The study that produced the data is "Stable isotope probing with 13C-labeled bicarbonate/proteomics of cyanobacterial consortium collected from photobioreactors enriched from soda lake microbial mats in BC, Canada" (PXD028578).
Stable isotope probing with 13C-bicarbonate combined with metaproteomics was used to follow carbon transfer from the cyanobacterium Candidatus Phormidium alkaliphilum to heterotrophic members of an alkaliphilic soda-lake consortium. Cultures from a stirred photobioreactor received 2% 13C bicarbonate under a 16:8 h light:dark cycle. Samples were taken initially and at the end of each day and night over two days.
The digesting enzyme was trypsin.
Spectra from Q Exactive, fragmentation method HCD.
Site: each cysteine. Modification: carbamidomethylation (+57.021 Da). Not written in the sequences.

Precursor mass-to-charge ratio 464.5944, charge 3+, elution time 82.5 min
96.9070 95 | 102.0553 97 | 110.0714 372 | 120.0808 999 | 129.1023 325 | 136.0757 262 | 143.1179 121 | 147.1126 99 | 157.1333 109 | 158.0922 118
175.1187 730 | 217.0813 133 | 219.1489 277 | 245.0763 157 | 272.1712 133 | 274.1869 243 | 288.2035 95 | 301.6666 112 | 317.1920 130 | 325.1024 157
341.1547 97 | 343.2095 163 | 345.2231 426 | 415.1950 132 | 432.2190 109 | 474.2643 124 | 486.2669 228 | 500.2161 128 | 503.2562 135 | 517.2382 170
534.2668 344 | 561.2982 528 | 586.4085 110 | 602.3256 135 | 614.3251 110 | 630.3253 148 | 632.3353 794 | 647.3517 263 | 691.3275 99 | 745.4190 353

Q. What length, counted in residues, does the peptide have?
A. Peptide length = 12 residues.

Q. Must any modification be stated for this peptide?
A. No, there is none to report.

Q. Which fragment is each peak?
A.
| m/z | ion |
|---|---|
| 102.0553 | immonium E |
| 136.0757 | immonium Y |
| 158.0922 | y1-NH3+ |
| 175.1187 | y1+ |
| 217.0813 | int. SE |
| 288.2035 | y2+ |
| 345.2231 | y3+ |
| 474.2643 | y4+ |
| 517.2382 | b4-NH3+ |
| 534.2668 | b4+ |
| 561.2982 | y5+ |
| 614.3251 | y6-H2O+ |
| 630.3253 | b5-NH3+ |
| 632.3353 | y6+ |
| 647.3517 | b5+ |
| 745.4190 | y7+ |

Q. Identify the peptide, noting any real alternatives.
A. KYNQILASEGIR (99%)

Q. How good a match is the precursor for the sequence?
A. The m/z calculates to 464.5929, so the error is +3.2 ppm.

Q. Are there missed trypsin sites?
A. Yes, 1: after K1.

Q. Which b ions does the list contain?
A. b4 and b5.